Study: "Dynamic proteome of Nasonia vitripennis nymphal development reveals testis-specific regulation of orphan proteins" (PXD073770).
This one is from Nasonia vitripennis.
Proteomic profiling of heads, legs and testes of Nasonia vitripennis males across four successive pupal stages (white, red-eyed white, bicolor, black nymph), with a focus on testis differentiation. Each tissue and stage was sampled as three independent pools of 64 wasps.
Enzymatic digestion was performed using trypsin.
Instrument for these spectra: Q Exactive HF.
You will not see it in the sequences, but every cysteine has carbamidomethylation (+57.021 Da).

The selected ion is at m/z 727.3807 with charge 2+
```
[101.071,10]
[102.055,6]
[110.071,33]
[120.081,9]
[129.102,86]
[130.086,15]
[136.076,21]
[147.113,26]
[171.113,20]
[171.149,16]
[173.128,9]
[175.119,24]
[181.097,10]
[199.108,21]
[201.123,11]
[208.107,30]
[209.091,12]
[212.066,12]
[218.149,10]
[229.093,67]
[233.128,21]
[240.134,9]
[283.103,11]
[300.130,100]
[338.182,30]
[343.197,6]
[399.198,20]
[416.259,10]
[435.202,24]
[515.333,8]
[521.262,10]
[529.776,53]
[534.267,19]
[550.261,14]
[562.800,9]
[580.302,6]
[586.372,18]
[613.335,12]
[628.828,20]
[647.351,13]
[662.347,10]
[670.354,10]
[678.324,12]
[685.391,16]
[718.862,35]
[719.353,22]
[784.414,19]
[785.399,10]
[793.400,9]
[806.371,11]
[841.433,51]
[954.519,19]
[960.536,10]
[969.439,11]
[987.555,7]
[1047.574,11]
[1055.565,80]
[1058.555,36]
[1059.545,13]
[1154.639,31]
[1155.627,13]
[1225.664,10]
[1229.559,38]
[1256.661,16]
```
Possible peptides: {"NNAVTIGHIVGCAK": "near certain"}
Mass error: -2.7 ppm | Intensity explained: 55% | Bonds covered: 11 of 13 | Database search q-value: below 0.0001 | Residues whose order the peaks leave open: G11-C12
Marked peaks: H immonium (110.071), y1-H2O+ (129.102), y1-NH3+ (130.086), y1+ (147.113), int AV (171.113), y2-NH3+ (201.123), b2-NH3+ (212.066), y2+ (218.149), b2+ (229.093), b3-NH3+ (283.103), b3+ (300.130), b4+ (399.198), y4+ (435.202), y5+ (534.267), b6+ (613.335), y6+ (647.351), b7+ (670.354), parent-NH3++ (718.862), y7+ (784.414), y8+ (841.433), y9+ (954.519), y10+ (1055.565), b11-NH3+ (1059.545), y11+ (1154.639), y12+ (1225.664)